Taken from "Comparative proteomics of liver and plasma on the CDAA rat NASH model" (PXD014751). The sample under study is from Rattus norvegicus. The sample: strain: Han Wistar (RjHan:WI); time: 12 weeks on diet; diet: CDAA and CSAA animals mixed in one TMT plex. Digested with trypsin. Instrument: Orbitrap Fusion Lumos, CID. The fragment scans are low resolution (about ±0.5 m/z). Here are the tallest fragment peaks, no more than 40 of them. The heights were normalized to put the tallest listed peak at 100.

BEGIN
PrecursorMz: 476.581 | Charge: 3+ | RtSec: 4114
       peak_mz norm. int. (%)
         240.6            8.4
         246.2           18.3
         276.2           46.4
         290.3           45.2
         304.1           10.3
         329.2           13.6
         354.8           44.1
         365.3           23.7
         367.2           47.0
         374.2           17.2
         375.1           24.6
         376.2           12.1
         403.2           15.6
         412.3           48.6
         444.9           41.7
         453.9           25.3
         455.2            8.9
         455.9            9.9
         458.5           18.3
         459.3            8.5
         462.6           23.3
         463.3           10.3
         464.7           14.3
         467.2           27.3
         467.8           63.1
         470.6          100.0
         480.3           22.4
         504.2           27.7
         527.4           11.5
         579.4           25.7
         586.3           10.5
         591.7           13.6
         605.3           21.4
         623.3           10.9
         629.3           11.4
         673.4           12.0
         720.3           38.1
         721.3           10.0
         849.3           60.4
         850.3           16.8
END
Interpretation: (tmt)-HIVEDTEEAR
Reliability: confident, 99%
Mods: a TMT 6/10/11-plex tag on the N-terminus
Calculated monoisotopic mass: 1426.7255 Da
Intensity explained: 64%
Backbone bonds with an ion: 8 of 9
Source protein: Methionine synthase (Mtr, Q9Z2Q4)
Position in protein: 674-683
Taxon: Rattus norvegicus
Precursor neutral mass: 1426.721 Da
Peak labels: 246.2 = y2 | 375.1 = y3 | 504.2 = y4 | 605.3 = y5 | 720.3 = y6 | 849.3 = y7 | 367.2 = b1 | 480.3 = b2 | 240.6 = b2++ | 579.4 = b3 | 290.3 = b3++ | 354.8 = b4++ | 412.3 = b5++ | 462.6 = b6++ | 527.4 = b7++ | 591.7 = b8++ | 403.2 = b5-H2O++ | 453.9 = b6-H2O++ | 470.6 = precursor-H2O+++ | 721.3 = y6 13C | 850.3 = y7 13C